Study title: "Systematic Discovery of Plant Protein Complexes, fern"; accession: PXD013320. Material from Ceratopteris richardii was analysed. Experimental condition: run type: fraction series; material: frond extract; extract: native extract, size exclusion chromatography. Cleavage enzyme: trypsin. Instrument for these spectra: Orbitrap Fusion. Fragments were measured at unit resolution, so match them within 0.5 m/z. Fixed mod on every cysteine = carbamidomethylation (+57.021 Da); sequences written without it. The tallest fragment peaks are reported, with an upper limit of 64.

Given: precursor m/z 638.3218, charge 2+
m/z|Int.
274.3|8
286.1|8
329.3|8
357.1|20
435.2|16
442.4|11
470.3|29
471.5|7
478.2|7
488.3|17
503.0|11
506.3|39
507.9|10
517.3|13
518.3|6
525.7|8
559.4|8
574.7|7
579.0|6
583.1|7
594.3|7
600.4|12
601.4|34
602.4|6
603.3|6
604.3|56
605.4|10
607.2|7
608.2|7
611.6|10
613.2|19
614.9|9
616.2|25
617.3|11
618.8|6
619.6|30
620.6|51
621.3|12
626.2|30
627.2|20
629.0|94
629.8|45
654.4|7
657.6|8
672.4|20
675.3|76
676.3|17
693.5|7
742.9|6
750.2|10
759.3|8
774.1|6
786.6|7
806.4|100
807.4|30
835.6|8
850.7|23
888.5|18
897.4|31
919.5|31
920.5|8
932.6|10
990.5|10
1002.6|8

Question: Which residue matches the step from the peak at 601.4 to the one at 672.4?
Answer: The gap comes to 71.0. The residue that fits is alanine (A), residue mass 71.0.

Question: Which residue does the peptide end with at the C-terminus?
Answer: Arginine, R.

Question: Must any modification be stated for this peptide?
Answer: No modification to report.

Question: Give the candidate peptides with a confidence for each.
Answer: IGDALMASNEVR 0.99

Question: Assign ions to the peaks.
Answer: 274.3 y2 | 517.3 y4 | 604.3 y5 | 675.3 y6 | 806.4 y7 | 919.5 y8 | 990.5 y9 | 286.1 b3 | 357.1 b4 | 470.3 b5 | 601.4 b6 | 672.4 b7 | 759.3 b8 | 1002.6 b10 | 654.4 b7-H2O | 629.0 precursor-H2O^2+ | 602.4 b6 13C | 605.4 y5 13C | 676.3 y6 13C | 807.4 y7 13C | 920.5 y8 13C

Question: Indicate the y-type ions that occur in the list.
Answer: y2, y4, y5, y6, y7, y8 and y9.